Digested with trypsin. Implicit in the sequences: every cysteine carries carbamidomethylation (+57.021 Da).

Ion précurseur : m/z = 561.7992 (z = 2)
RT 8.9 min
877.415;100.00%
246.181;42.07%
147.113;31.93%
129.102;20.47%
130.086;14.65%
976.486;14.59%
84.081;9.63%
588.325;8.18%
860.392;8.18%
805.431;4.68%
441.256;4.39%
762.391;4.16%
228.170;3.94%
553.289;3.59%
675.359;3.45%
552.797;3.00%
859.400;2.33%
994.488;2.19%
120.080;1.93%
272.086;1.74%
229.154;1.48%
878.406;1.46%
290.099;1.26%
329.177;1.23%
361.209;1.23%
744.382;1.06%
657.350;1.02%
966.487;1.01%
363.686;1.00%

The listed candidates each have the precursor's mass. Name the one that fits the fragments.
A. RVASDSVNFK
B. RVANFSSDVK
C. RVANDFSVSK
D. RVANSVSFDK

RVANFSSDVK, option B.

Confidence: very strong, 99%
Interpreted peaks:
ion	m/z
b8	877.415
y2	246.181
y1	147.113
y1-H2O	129.102
y1-NH3	130.086
b9	976.486
Imm-K-NH3	84.081
b5	588.325
b8-NH3	860.392
b4	441.256
b7	762.391
y2-H2O	228.170
precursor-NH3++	553.289
b6	675.359
precursor-H2O++	552.797
b8-H2O	859.400
Imm-F	120.080
internal-SSD-H2O	272.086
y2-NH3	229.154
internal-SSD	290.099
b6-H2O++	329.177
y3	361.209
b7-H2O	744.382
b6-H2O	657.350
y9	966.487